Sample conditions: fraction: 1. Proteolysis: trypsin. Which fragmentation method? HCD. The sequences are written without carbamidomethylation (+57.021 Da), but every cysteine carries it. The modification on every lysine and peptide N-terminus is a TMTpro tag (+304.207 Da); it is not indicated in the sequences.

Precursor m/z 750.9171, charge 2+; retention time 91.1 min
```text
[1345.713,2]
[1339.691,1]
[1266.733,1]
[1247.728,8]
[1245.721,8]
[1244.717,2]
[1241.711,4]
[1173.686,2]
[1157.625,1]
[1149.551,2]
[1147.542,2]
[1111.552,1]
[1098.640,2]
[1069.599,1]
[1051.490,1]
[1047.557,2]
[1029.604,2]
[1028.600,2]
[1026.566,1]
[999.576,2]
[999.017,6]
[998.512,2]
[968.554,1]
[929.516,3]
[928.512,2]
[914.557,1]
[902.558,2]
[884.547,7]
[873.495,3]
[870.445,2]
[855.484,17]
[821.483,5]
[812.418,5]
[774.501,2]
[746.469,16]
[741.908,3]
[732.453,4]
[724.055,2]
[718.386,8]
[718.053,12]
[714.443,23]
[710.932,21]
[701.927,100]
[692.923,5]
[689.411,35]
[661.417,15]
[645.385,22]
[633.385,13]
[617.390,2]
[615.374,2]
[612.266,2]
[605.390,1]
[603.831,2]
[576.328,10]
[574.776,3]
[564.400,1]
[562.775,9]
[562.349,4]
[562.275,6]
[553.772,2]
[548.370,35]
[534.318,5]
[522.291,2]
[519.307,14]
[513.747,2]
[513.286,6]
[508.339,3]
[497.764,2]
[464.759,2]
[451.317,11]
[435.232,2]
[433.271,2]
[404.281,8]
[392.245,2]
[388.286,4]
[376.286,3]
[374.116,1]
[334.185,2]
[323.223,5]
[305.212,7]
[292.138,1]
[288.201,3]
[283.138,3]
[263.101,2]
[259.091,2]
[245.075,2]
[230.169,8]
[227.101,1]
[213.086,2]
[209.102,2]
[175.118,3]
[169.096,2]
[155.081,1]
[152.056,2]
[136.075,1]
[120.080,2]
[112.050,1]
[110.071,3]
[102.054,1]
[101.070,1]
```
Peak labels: y1+ at 451.317, y2+ at 548.370, y4+ at 812.418, b1+ at 404.281, b2+ at 519.307, b3+ at 576.328, b4+ at 689.411, y3-H3PO4+ at 617.390, y4-H3PO4+ at 714.443, y6-H3PO4+ at 884.547, y7-H3PO4+ at 999.576, b6-H3PO4+ at 855.484, a1+ at 376.286, a4+ at 661.417, precursor-H3PO4++ at 701.927, precursor-H2O++ at 741.908, intact tag at 305.212
Putative peptide: VDGLPS[Phospho]PK
Match probability: 0.99
Mods: phosphorylation on S6; Chemical formula: C52[13C]14H112N11[15N]4O21P; Error: -3.3 ppm; Share of listed intensity explained: 50%; Bond coverage: 6 of 7; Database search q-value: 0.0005